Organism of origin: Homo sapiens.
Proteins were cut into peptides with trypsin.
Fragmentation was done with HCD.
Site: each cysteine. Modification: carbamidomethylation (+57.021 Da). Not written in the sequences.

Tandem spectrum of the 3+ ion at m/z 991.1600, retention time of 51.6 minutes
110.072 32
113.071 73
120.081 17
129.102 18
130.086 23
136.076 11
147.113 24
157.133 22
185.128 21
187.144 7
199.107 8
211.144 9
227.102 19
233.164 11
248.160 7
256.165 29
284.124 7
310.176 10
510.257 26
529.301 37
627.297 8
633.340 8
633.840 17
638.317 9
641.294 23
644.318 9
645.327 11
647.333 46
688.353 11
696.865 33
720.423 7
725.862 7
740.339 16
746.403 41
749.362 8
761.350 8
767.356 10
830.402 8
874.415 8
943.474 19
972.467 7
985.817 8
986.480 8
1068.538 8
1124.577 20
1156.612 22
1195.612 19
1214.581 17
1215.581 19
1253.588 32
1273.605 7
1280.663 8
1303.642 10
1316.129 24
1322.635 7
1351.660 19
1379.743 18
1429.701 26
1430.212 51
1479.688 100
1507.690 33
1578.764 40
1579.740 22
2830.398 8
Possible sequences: {"(+42.01)-AALAGGTTMIIDHVVPEPESSLTEAYEK": "90%"}
Modifications: acetylation on the N-terminus; Monoisotopic mass: 2970.4532 Da; Precursor error: +1.7 ppm; Protein: Dihydropyrimidinase-related protein 3 (DPYSL3, Q14195); Precursor neutral mass: 2970.458 Da
Matched peaks:
- y1, 147.11
- y4, 510.26
- y6, 740.34
- y11, 1253.59
- y11^2, 627.30
- y13, 1479.69
- y14, 1578.76
- y23^2, 1273.61
- y27^2, 1429.70
- y1-H2O, 129.10
- y1-NH3, 130.09
- y15-H2O^2, 830.40
- b14-H2O^2, 688.35
- int. ALA, 256.17
- immonium H, 110.07
- immonium Y, 136.08
- y27^2+i, 1430.21